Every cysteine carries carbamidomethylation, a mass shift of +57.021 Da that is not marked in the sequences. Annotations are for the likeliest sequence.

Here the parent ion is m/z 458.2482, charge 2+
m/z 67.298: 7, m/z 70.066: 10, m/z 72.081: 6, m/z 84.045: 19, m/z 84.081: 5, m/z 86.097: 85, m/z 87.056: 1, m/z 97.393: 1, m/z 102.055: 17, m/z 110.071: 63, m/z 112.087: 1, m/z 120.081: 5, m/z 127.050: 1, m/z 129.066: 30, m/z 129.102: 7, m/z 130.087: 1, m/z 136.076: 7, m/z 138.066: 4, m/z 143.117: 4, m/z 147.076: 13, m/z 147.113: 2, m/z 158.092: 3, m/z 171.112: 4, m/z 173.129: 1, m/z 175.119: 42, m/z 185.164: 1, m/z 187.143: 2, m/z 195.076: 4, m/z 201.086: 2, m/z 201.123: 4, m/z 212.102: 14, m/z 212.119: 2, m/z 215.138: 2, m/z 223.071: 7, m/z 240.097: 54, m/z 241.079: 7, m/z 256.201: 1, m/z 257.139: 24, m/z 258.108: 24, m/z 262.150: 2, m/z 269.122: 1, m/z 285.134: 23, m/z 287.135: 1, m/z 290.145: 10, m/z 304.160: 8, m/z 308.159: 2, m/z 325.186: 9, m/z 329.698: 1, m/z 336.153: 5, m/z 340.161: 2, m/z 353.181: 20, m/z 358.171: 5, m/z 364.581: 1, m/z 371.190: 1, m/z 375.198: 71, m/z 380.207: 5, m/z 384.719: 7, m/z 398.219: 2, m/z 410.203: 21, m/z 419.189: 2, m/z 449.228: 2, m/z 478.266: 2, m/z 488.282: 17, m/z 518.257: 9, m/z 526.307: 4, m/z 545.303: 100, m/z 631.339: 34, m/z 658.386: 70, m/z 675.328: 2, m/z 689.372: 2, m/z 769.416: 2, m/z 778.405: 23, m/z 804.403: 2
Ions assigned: 84.05 (immonium E-H2O) | 86.10 (immonium L/I) | 102.06 (a1+) | 112.09 (immonium R-NH3) | 143.12 (internal-LG-CO) | 158.09 (y1-NH3+) | 171.11 (internal-LG) | 175.12 (y1+) | 201.09 (internal-AE) | 240.10 (b2-H2O+) | 241.08 (b2-NH3+) | 258.11 (b2+) | 287.14 (y2-NH3+) | 304.16 (y2+) | 329.70 (y6++) | 353.18 (b3-H2O+) | 358.17 (y3-NH3+) | 371.19 (b3+) | 375.20 (y3+) | 384.72 (y7-H2O++) | 410.20 (b4-H2O+) | 488.28 (y4+) | 545.30 (y5+) | 658.39 (y6+) | 769.42 (y7-NH3+)
Candidates, best first: {"EQLGIAER": 0.99}
PTMs: none
Formula: C38H66N12O14
Calculated monoisotopic mass: 914.4821 Da
Error: -0.3 ppm
Matched intensity: 61%
Backbone bonds with an ion: 6 of 7
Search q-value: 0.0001
Protein match: Myosin heavy chain (NEZAVI_LOCUS9245, A0A9P0HDG2)
Protein positions: 1676-1683
Species: Nezara viridula
Measured neutral mass: 914.482 Da

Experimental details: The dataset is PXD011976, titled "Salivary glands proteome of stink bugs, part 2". The sample was sourced from Nezara viridula. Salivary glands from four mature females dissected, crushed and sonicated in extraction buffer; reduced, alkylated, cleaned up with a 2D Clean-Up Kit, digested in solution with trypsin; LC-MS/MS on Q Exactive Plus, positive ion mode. Sample conditions: material: salivary glands; sex and stage: mature female; extract: soluble protein extract, trypsin digest. Proteins were subjected to digestion with trypsin. The data come from Q Exactive Plus.